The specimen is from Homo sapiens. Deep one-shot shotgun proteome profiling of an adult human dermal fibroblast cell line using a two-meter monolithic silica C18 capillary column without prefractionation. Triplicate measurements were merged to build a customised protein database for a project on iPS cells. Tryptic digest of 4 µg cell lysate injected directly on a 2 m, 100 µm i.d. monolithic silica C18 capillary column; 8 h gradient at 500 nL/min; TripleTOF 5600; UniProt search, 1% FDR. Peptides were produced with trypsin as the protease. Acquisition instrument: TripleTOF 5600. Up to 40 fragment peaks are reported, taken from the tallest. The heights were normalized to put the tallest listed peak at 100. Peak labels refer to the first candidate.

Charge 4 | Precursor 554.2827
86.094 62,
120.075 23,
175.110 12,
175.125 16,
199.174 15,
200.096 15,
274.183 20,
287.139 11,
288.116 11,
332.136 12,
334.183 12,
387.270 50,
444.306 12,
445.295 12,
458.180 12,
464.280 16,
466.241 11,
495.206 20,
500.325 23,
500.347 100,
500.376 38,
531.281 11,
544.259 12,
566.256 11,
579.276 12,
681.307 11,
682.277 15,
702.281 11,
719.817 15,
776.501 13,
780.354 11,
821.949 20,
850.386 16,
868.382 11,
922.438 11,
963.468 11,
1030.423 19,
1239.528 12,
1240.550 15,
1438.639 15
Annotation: 274.183 y2 +VR | 387.270 y3 +L | 500.347 y4 +L | 776.501 y6 +YI | 821.949 y13^2 | 287.139 b3 +AQS | 1438.639 b13 | 719.817 b13^2 | 86.094 immonium L/I
Shortlist:
1. AQSDGIWGEHEIDYILLVR, good
PTMs: none | Formula: C100H152N26O31 | Calculated monoisotopic mass: 2213.1117 Da | Precursor error: -4.5 ppm | Share of listed intensity explained: 40% | Organism: Homo sapiens | Neutral mass: 2213.102 Da